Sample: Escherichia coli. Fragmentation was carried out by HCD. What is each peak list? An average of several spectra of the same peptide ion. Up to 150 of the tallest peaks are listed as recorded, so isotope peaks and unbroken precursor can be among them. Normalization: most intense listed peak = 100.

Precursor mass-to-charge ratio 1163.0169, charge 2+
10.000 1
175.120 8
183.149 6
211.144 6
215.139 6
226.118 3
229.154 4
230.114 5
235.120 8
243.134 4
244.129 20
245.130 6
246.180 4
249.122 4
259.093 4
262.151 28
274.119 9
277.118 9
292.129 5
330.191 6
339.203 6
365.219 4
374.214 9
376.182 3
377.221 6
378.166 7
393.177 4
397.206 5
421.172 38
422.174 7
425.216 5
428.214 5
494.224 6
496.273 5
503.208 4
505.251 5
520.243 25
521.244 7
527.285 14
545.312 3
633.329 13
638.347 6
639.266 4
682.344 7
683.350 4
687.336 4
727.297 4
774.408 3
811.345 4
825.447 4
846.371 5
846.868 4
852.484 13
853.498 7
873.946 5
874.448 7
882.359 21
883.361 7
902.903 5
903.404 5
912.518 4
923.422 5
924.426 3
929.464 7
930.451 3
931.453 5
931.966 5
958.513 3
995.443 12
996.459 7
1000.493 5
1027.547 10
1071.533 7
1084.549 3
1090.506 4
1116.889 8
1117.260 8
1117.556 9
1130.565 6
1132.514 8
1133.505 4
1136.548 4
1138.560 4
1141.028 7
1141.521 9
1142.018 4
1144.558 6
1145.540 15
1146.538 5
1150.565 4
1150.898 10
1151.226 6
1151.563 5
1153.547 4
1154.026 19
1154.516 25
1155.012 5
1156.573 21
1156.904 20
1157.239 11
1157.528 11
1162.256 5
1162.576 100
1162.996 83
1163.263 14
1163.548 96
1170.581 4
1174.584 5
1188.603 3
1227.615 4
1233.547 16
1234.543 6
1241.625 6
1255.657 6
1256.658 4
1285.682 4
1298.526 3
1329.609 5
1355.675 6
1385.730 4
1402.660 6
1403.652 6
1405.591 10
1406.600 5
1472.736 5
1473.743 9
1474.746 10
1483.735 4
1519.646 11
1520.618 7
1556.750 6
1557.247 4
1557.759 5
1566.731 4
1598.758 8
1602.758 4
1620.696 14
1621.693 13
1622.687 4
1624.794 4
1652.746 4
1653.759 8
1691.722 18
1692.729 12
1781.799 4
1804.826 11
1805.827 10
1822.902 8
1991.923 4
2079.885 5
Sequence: TFE[+43.9898]VLATNGDTHLGGEDFDSR
ID confidence: 99%
Mods: carboxylation on E3; Calculated mass: 2324.0193 Da; Protein match: Chaperone protein DnaK (dnaK, P0A6Y8); Residues: 215-235; Species: Escherichia coli; Order taken from the database: T1-F2, E3-V4, G9-D10, G14-E16, D17-D19
What each peak is:
mz,ion
175.120,y1+
249.122,b2+
262.151,y2+
503.208,b4-H2O+
639.266,y5+
687.336,b6-H2O+
846.371,y16++
846.868,y16++ isotope
882.359,y8+
883.361,y8+ isotope
902.903,y17++
903.404,y17++ isotope
995.443,y9+
996.459,y9+ isotope
1132.514,y10+
1133.505,y10+ isotope
1154.026,parent-H2O++
1154.516,parent-H2O++ isotope
1155.012,parent-H2O++ 2nd isotope
1233.547,y11+
1234.543,y11+ isotope
1405.591,y13+
1406.600,y13+ isotope
1519.646,y14+
1620.696,y15+
1621.693,y15+ isotope
1622.687,y15+ 2nd isotope
1691.722,y16+
1692.729,y16+ isotope
1804.826,y17+
1805.827,y17+ isotope